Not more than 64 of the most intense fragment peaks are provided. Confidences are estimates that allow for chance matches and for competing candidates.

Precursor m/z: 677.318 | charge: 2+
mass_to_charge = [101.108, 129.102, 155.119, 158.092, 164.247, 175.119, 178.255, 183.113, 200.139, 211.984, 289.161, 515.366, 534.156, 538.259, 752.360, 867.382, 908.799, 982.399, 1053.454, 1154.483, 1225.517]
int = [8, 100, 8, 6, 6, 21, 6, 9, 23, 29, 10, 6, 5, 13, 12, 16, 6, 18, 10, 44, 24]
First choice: KATADDVDEAYR [99%]
Modified residues: none
Molecular formula: C56H88N16O23
Calculated monoisotopic mass: 1352.6208 Da
Explained intensity: 54%
Bonds covered: 8 of 11
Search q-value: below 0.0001
Protein: Benzaldehyde dehydrogenase YfmT (yfmT, O06478)
Position in protein: 41-52
Residues whose order the peaks leave open: V7-D8, E9-Y11
Ions assigned:
101.108	a(1)
158.092	y(1)-NH3
175.119	y(1)
183.113	b(2)-NH3
200.139	b(2)
538.259	y(4)
752.360	y(6)
867.382	y(7)
982.399	y(8)
1053.454	y(9)
1154.483	y(10)
1225.517	y(11)

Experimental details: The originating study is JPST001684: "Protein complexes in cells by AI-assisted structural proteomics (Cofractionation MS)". Origin (species): Bacillus subtilis subsp. subtilis str. 168. Recorded for this sample: strain: 168. Proteins were digested with trypsin. Which instrument? Q Exactive.